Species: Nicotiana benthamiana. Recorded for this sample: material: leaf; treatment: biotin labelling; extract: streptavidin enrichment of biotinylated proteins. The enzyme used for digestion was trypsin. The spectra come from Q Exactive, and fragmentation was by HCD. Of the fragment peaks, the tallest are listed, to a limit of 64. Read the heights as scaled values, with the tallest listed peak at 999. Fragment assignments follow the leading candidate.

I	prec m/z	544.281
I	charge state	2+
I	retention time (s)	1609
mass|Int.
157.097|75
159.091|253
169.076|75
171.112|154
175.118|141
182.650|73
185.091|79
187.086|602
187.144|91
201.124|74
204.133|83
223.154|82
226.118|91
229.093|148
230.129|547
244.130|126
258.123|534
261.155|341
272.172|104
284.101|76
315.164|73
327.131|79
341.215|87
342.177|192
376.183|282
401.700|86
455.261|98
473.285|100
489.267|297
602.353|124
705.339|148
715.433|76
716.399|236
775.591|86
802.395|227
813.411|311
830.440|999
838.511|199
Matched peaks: {"y2 +NK": 261.155, "y3 +D": 376.183, "y4 +L": 489.267, "y5 +L": 602.353, "y6 +N": 716.399, "y7 +N": 830.440, "b2 +AW": 258.123, "y2-NH3": 244.130, "y7-NH3": 813.411, "a2": 230.129, "internal NN": 229.093, "internal NNL": 342.177, "internal NNLL": 455.261, "immonium W": 159.091}
Candidate: AWNNLLDNK (confidence 0.99)
Modified residues: none | Theoretical neutral mass: 1086.5458 Da | Backbone bonds with an ion: 6 of 8 | Measured neutral mass: 1086.547 Da | Order taken from the database: A1-W2, N8-K9